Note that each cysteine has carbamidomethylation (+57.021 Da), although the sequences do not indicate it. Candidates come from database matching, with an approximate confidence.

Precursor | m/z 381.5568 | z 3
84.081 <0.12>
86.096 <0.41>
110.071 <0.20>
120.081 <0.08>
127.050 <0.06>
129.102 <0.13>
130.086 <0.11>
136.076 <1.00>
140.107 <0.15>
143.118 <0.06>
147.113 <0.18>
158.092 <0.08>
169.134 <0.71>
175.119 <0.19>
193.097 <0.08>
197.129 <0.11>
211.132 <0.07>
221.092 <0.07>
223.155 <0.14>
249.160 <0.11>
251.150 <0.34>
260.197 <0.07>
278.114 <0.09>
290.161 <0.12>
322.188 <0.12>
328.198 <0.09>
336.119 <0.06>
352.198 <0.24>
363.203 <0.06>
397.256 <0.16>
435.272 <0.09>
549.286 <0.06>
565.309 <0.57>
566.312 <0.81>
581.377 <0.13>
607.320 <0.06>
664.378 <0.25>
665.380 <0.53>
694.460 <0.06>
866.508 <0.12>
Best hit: LYGDLK[Propionyl]HLK [moderate, 75%]
Observed mass: 1141.649 Da
Fragment matches: 147.113 y1, 260.197 y2, 397.256 y3, 581.377 y4, 694.460 y5, 866.508 y7, 129.102 y1-18, 130.086 y1-17, 249.160 a2, 336.119 int. YGD, 435.272 int. LK[Propionyl]H, 84.081 imm(K-17), 86.096 imm(L/I), 110.071 imm(H), 136.076 imm(Y)

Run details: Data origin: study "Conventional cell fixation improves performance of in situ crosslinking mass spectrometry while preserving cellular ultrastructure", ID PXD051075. The study covers Escherichia coli and Homo sapiens. Proteins were subjected to digestion with trypsin. Fragmentation: HCD; instrument: Orbitrap Eclipse.